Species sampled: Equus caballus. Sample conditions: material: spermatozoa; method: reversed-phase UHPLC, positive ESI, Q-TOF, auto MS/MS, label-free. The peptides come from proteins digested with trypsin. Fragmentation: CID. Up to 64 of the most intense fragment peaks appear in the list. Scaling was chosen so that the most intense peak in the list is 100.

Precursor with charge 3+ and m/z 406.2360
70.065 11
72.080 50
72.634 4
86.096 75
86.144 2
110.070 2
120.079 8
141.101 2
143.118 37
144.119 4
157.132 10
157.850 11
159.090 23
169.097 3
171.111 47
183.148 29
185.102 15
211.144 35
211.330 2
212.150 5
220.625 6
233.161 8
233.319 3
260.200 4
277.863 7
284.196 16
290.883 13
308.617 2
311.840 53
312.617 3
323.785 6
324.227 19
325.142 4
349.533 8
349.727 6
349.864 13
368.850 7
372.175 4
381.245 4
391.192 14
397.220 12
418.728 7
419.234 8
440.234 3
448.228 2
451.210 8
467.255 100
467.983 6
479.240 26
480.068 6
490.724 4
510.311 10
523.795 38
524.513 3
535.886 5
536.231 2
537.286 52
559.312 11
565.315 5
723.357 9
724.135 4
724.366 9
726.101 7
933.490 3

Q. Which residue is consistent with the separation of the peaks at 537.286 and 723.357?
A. Peak-to-peak difference 186.071; matches tryptophan (W), residue mass 186.079.

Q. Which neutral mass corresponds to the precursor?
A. In daltons, 1215.686, from (m/z − 1.00728) × 3.

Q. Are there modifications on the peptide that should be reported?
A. None.

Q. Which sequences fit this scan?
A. VALPLWPAHGR (high)

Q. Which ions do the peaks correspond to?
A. y8^2 (467.255) | L/I immonium (86.096) | y8^3 (311.840) | y5 (537.286) | V immonium (72.080) | b2 (171.111) | y9^2 (523.795) | a2 (143.118) | int. LP (211.144) | int. LP-28 (183.148) | W immonium (159.090) | int. LPL (324.227) | b3 (284.196) | y3^2 (185.102) | int. PLW (397.220) | y10^2 (559.312) | P immonium (70.065) | y6 (723.357) | y9^3 (349.533) | y7^2 (418.728) | b4 (381.245) | int. PA (169.097) | y4 (440.234) | y8 (933.490) | H immonium (110.070) | int. PA-28 (141.101)